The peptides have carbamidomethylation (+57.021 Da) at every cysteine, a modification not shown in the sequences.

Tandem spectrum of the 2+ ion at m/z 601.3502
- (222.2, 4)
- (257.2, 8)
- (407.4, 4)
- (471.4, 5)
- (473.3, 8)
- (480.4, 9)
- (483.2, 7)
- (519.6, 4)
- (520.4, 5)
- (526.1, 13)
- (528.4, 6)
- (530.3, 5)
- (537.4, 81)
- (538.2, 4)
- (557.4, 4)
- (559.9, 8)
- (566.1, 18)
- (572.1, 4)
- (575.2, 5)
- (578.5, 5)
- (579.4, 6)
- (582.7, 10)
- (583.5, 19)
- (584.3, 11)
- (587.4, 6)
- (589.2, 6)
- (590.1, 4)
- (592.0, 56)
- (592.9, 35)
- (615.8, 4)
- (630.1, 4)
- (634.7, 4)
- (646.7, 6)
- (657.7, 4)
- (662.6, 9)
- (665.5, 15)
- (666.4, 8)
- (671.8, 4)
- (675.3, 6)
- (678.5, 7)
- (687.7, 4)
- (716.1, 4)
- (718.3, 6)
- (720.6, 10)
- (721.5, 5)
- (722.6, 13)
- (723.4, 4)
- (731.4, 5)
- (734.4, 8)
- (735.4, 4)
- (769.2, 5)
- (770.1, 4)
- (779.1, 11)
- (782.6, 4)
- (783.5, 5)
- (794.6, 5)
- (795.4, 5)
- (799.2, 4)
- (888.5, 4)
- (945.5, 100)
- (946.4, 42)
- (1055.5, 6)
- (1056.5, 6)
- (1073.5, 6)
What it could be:
1. KKPNPTELFK - 99%
PTMs: none; Molecular formula: C56H92N14O15; Share of listed intensity explained: 46%; Bonds covered: 4 of 9; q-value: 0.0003; Measured neutral mass: 1200.686 Da; Order taken from the database: P3-N4, P5-E7, L8-K10
Identified fragments: 407.4 [y_3] | 734.4 [y_6] | 945.5 [y_8] | 473.3 [y_8++] | 1073.5 [y_9] | 537.4 [y_9++] | 257.2 [b_2] | 795.4 [b_7] | 592.0 [parent-H2O++] | 735.4 [y_6 isotope] | 946.4 [y_8 isotope]

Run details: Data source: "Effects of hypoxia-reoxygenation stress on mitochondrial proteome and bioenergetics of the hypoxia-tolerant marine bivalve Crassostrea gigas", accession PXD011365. The sample is from Magallana gigas. Recorded for this sample: material: gill mitochondria; extract: phosphoprotein-enriched mitochondrial proteins. Proteins were subjected to digestion with trypsin. Expect fragment mass errors of up to 0.5 m/z.